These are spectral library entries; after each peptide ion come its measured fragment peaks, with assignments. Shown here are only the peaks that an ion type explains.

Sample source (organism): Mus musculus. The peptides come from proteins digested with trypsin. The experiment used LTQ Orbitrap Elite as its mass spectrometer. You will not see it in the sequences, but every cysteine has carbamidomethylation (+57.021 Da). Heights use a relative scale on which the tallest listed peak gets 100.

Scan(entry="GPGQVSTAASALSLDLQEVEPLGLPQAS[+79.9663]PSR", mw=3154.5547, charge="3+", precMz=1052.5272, ms2=[(175.119,12,"y1"),(183.150,18,"internal-PL-CO"),(201.123,19,"internal-LS"),(211.144,12,"internal-PL"),(229.118,13,"internal-LD"),(242.150,9,"internal-LQ"),(258.108,17,"internal-QE"),(268.166,33,"internal-PLG"),(283.140,12,"internal-PGQ"),(316.151,15,"internal-SLD"),(340.162,18,"b4"),(359.204,54,"y3"),(411.680,10,"y7++"),(422.204,11,"b5-NH3"),(439.230,15,"b5"),(486.220,12,"internal-DLQE"),(499.263,16,"y5-H3PO4"),(526.203,9,"y4"),(601.800,11,"y11++"),(724.374,100,"y7-H3PO4"),(769.384,12,"b9"),(822.351,76,"y7"),(837.456,11,"y8-H3PO4"),(838.406,10,"b10-H2O"),(856.417,10,"b10"),(894.479,31,"y9-H3PO4"),(927.453,17,"b11"),(992.454,21,"y9"),(1040.537,18,"b12"),(1104.617,93,"y11-H3PO4"),(1202.593,55,"y11"),(1233.659,26,"y12-H3PO4"),(1313.627,14,"y12-H2O"),(1355.681,18,"b15"),(1430.704,10,"y13")])
Confidence: secure